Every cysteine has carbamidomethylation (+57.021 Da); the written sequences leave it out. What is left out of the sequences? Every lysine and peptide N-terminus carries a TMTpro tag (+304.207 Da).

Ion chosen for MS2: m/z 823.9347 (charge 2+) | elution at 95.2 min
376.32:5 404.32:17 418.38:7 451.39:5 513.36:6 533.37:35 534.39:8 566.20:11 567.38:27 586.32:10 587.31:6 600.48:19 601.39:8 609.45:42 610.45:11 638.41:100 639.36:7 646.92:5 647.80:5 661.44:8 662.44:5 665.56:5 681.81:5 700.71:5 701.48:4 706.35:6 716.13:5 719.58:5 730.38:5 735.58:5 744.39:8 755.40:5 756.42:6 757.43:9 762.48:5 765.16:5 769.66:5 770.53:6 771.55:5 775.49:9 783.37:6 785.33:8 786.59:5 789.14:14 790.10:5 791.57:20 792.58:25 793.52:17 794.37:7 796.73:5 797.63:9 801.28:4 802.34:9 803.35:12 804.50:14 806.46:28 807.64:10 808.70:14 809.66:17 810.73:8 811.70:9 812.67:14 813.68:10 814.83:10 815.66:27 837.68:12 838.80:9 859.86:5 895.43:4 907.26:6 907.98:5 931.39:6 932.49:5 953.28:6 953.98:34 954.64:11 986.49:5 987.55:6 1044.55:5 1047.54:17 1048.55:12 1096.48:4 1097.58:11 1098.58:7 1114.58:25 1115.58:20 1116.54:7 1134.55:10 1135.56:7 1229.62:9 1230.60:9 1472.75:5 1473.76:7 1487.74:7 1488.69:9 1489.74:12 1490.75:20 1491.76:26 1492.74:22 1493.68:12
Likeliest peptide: LDQCPESPLQR (near certain)
Molecular formula: C63[13C]7H116N18[15N]2O23S; Precursor error: +7.9 ppm; Explained intensity: 24%; Backbone bonds with an ion: 6 of 10; Observed mass: 1645.855 Da; Residues whose order the peaks leave open: C4-E6, P8-Q10
Peak labels: 418.38 (b1); 513.36 (y4); 533.37 (b2); 534.39 (b2 isotope); 600.48 (y5); 601.39 (y5 isotope); 661.44 (b3); 662.44 (b3 isotope); 803.35 (b4-H2O); 804.50 (b4-NH3); 814.83 (parent-H2O++); 986.49 (y8); 1047.54 (b6); 1048.55 (b6 isotope); 1096.48 (y9-H2O); 1097.58 (y9-NH3); 1098.58 (y9-NH3 isotope); 1114.58 (y9); 1115.58 (y9 isotope); 1134.55 (b7); 1135.56 (b7 isotope); 1229.62 (y10); 1230.60 (y10 isotope); 1472.75 (b10)

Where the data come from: The material is from Homo sapiens. Experimental condition: strain: HEK293A; material: cells; extract: streptavidin pulldown of biotinylated proteins; multiplexed conditions: Galphaq(Q209L)-TurboID, Galphaq(wild type)-TurboID, TurboID-CaaX control. The peptides result from digestion with trypsin. Spectra were recorded on Orbitrap Fusion using CID fragmentation. The fragment scans are low resolution (about ±0.5 m/z).